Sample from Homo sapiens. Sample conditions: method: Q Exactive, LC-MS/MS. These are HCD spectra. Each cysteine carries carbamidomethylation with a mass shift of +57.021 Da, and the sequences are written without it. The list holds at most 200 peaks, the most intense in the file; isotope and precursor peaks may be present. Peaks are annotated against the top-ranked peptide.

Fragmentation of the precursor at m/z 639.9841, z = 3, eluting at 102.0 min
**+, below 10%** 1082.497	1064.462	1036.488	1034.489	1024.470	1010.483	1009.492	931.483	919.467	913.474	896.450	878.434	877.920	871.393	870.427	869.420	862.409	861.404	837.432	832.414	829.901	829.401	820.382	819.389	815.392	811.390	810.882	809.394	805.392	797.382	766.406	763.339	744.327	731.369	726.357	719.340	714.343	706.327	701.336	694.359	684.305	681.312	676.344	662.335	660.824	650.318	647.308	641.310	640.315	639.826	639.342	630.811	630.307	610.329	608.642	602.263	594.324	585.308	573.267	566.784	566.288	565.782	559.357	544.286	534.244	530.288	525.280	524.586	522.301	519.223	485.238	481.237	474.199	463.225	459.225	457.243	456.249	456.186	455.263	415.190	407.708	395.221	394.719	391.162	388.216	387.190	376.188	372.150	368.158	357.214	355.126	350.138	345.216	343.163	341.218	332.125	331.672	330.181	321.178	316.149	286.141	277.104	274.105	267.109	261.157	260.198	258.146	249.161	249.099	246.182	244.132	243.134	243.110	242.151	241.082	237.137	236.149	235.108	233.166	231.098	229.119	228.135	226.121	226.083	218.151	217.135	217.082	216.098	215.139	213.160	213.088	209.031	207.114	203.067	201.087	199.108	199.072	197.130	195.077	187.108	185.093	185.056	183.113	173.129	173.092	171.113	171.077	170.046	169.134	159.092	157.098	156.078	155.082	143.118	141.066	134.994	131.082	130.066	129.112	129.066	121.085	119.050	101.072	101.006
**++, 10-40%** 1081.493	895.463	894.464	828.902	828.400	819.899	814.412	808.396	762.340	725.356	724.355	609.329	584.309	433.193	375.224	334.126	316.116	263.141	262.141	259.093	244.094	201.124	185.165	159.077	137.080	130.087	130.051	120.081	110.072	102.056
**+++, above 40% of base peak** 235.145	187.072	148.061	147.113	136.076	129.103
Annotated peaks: 120.081 is immonium F | 121.085 is immonium F 13C | 129.103 is y1-H2O | 130.087 is y1-NH3 | 136.076 is immonium Y | 137.080 is immonium Y 13C | 147.113 is y1 | 235.145 is a2 | 236.149 is a2 13C | 244.132 is y2-H2O | 262.141 is y2 | 263.141 is b2 | 274.105 is internal-TDG | 286.141 is internal-DGI | 316.149 is internal-IDS | 332.125 is internal-DSF-H2O | 350.138 is internal-DSF | 357.214 is y3-H2O | 375.224 is y3 | 376.188 is internal-FLD | 387.190 is internal-TDGI | 522.301 is y4 | 609.329 is y5 | 610.329 is y5 13C | 647.308 is y12-H2O++ | 676.344 is b6-H2O | 694.359 is b6 | 724.355 is y6 | 725.356 is y6 13C | 726.357 is y6 13C2 | 808.396 is b7 | 809.394 is b7 13C | 819.389 is y15-H2O++ | 819.899 is b15-H2O++ | 828.400 is y15++ | 828.902 is b15++ | 829.401 is b15++ 13C | 829.901 is b15++ 13C2 | 837.432 is y7 | 869.420 is y16-NH3++ | 894.464 is y8 | 895.463 is y8 13C | 1009.492 is y9 | 1024.470 is b9 | 1064.462 is b10-NH3 | 1081.493 is b10 | 1082.497 is b10 13C
Putative peptide: YVSRTSNTDGIDSFLDK
Reliability: very high, 99%
Modified residues: none
Formula: C82H128N22O31
Precursor error: +9.8 ppm
Explained intensity: 41%
Bonds covered: 12 of 16
Protein's organism: Homo sapiens
Observed mass: 1916.930 Da